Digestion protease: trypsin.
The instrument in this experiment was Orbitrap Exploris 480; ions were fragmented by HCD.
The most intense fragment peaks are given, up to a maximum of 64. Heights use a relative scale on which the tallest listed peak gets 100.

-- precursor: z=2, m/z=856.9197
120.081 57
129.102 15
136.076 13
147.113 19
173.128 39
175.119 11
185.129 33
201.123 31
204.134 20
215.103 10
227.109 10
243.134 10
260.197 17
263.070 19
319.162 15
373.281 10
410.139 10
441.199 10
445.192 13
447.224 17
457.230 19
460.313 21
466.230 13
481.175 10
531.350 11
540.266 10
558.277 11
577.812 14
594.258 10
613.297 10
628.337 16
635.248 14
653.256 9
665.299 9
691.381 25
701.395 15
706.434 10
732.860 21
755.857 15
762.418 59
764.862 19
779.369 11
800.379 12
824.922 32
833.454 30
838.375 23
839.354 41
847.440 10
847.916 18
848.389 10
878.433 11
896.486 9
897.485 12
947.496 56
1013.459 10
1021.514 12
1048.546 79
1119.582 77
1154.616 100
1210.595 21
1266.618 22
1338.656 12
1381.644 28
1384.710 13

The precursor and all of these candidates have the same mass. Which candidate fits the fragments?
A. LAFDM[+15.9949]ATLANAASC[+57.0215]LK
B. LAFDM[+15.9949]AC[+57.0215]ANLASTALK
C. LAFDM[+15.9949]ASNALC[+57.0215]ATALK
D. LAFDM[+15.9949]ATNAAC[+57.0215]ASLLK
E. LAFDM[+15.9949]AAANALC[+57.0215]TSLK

Select D (LAFDM[+15.9949]ATNAAC[+57.0215]ASLLK). b and y ions with a match: 13 for A, 12 for B, 12 for C, 19 for D and 12 for E.

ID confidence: confident, 99%
Fragment ions: 120.081 = F immonium | 129.102 = y1-18 | 147.113 = y1 | 173.128 = int(SL-28) | 185.129 = b2 | 201.123 = int(SL) | 260.197 = y2 | 263.070 = int(DM[+15.9949]) | 373.281 = y3 | 410.139 = int(FDM[+15.9949]) | 447.224 = b4 | 460.313 = y4 | 481.175 = int(AFDM[+15.9949]) | 531.350 = y5 | 594.258 = b5 | 665.299 = b6 | 691.381 = y6 | 732.860 = y14-64^2 | 755.857 = y14-18^2 | 762.418 = y7 | 764.862 = y14^2 | 800.379 = y15^2 | 824.922 = p-64^2 | 833.454 = y8 | 847.916 = p-18^2 | 947.496 = y9 | 1048.546 = y10 | 1119.582 = y11 | 1266.618 = y12 | 1381.644 = y13
Apparently also in the isolation window: VDIETPNLEGTLTGPR, charge 2, m/z 856.45; its peaks: 175.119 = y1 | 215.103 = b2 | 457.230 = b4 | 558.277 = b5 | 701.395 = y7 | 1154.616 = y11 | 1384.710 = y13